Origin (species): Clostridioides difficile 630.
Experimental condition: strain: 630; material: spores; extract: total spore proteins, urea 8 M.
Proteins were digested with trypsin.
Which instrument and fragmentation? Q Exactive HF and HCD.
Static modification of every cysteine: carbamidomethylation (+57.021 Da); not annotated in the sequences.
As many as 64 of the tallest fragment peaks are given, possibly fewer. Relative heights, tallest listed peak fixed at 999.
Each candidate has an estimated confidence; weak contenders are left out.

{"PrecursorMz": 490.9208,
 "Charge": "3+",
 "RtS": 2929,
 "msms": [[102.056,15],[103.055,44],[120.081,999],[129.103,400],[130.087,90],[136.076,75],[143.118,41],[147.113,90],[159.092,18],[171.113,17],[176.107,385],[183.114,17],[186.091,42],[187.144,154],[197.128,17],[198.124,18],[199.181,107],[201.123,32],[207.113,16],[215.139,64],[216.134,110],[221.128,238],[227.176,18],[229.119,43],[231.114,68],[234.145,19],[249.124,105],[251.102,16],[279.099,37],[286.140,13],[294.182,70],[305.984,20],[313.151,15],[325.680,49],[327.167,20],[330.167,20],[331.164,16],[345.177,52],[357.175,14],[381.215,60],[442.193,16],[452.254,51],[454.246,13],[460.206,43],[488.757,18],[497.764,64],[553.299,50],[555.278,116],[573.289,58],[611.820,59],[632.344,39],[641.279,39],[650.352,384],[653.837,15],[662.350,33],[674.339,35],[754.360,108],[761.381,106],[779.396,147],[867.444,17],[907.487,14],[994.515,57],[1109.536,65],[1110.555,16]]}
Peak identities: 102.056 Imm-E | 120.081 Imm-F | 129.103 y1-H2O | 130.087 y1-NH3 | 147.113 y1 | 187.144 int TL-CO | 197.128 int TL-H2O | 198.124 int SK-H2O | 201.123 int LD-CO | 215.139 int TL | 216.134 int SK | 221.128 a2 | 229.119 int LD | 231.114 b2-H2O | 249.124 b2 | 294.182 y2 | 313.151 int DSK-H2O | 325.680 y6^2+ | 327.167 int SKE-H2O | 330.167 int TLD | 331.164 int DSK | 345.177 int SKE | 357.175 int PTAS | 381.215 y3 | 452.254 y4 | 454.246 y8^2+ | 460.206 int DSKE | 488.757 y9-H2O^2+ | 497.764 y9^2+ | 553.299 y5 | 555.278 y10^2+ | 611.820 y11^2+ | 632.344 y6-H2O | 650.352 y6 | 653.837 y12-NH3^2+ | 662.350 y12^2+ | 761.381 y7-H2O | 779.396 y7 | 907.487 y8 | 994.515 y9
Best hit: FTLDSKEPTASFK
Certainty: 0.99
Mods: none | Molecular formula: C67H103N15O22 | Precursor error: +0.2 ppm | Intensity explained: 76% | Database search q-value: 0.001 | Protein match: Pyruvate:ferredoxin oxidoreductase (pfo, Q183B6) | Position in protein: 1124-1136 | Organism: Clostridioides difficile | Stretches of unproven order: none